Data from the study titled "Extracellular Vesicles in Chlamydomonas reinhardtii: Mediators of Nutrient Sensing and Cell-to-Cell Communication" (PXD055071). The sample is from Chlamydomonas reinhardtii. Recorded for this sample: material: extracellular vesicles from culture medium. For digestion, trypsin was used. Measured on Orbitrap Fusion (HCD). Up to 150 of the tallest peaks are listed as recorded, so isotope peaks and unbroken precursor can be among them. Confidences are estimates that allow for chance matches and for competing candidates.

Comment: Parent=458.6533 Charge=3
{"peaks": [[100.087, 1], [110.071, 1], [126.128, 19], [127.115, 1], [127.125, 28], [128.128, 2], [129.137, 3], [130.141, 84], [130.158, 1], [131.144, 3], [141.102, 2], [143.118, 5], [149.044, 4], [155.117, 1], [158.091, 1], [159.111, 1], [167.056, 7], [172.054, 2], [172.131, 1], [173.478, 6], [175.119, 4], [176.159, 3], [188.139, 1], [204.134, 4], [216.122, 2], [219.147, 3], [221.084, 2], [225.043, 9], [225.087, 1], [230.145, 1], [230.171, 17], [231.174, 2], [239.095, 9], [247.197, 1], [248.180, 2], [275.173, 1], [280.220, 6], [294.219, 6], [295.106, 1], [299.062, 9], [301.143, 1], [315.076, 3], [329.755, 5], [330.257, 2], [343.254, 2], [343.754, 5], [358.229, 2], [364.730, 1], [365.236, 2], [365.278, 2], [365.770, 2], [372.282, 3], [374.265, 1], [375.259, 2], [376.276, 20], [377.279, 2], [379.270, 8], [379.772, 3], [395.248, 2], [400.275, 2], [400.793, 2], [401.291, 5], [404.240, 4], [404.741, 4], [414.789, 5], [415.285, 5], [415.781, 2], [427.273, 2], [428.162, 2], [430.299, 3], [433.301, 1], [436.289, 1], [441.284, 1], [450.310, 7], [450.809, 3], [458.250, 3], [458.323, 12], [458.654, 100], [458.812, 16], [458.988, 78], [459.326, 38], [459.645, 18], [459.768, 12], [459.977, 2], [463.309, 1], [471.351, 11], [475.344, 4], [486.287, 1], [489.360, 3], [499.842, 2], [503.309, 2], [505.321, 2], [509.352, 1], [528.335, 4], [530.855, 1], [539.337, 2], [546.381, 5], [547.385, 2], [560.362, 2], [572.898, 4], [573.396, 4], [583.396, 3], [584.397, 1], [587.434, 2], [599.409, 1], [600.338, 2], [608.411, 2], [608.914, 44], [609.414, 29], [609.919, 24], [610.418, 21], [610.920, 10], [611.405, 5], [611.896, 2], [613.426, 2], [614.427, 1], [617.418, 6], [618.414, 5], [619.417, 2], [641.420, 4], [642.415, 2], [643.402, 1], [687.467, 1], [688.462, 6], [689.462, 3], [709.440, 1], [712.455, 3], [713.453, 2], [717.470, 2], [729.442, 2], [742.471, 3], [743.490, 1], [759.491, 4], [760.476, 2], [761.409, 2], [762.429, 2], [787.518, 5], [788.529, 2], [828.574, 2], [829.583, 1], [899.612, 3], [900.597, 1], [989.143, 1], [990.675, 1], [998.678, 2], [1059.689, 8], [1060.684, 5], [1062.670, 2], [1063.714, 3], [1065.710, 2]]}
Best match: (tmt)-K(tmt)VAAAVK(tmt)
How sure: 99%
Precursor error: +0.4 ppm | Bond coverage: 6 of 6 | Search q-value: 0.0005 | Protein match: Fe-assimilating protein 1 (h43, Q9LD42) | Protein's organism: Chlamydomonas reinhardtii | Observed mass: 1372.938 Da
Peak annotations:
126.128,reporter
127.125,reporter
128.128,reporter
129.137,reporter
130.141,reporter
131.144,reporter
230.171,tag ion
231.174,tag ion M+1
294.219,b1^2
343.754,b2^2
376.276,y1
377.279,y1 M+1
379.270,b3^2
379.772,b3^2 M+1
414.789,b4^2
450.310,b5^2
450.809,b5^2 M+1
458.654,p^3
458.988,p^3 M+1
459.326,p^3 M+2
475.344,y2
499.842,b6^2
546.381,y3
547.385,y3 M+1
587.434,b1
599.409,y4-18
617.418,y4
688.462,y5
689.462,y5 M+1
787.518,y6
828.574,b4
829.583,b4 M+1
899.612,b5
998.678,b6